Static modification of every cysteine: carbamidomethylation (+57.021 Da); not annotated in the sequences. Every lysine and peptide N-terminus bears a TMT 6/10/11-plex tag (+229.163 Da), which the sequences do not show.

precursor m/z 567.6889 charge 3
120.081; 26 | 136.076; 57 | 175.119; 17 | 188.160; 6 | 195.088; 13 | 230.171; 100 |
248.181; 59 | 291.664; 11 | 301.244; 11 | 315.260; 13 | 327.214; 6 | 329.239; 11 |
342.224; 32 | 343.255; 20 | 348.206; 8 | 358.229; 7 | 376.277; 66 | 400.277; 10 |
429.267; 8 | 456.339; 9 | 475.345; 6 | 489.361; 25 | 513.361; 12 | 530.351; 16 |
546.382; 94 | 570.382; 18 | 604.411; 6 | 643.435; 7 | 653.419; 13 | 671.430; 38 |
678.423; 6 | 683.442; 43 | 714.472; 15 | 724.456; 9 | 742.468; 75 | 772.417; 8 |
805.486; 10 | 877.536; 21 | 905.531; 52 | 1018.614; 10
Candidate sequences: {"LGLGTAYIHGIK": "confident, 99%"}
Formula: C74[13C]8H135N17[15N]2O19
Error: +3.4 ppm
From protein: Dolichol-phosphate mannosyltransferase subunit 1 (Dpm1, O70152)
Organism: Mus musculus
Order taken from the database: none
Explained peaks:
  376.277 y1 +K
  489.361 y2 +I
  546.382 y3 +G
  683.442 y4 +H
  342.224 y4^2
  343.255 b1 +L
  400.277 b2 +G
  513.361 b3 +L
  570.382 b4 +G
  671.430 b5 +T
  742.468 b6 +A
  905.531 b7 +Y
  1018.614 b8 +I
  653.419 b5-H2O
  724.456 b6-H2O
  315.260 a1
  643.435 a5
  714.472 a6
  877.536 a7
  195.088 internal HG
  136.076 imm(Y)
  230.171 whole tag

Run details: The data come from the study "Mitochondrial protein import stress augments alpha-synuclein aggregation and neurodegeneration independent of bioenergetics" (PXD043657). The sample was obtained from Mus musculus. Conditions of this sample: material: spinal cord, Triton X-100 insoluble fraction; extract: 0.5% Triton X-100 insoluble fraction. Digest: trypsin. Spectra from Orbitrap Fusion Lumos.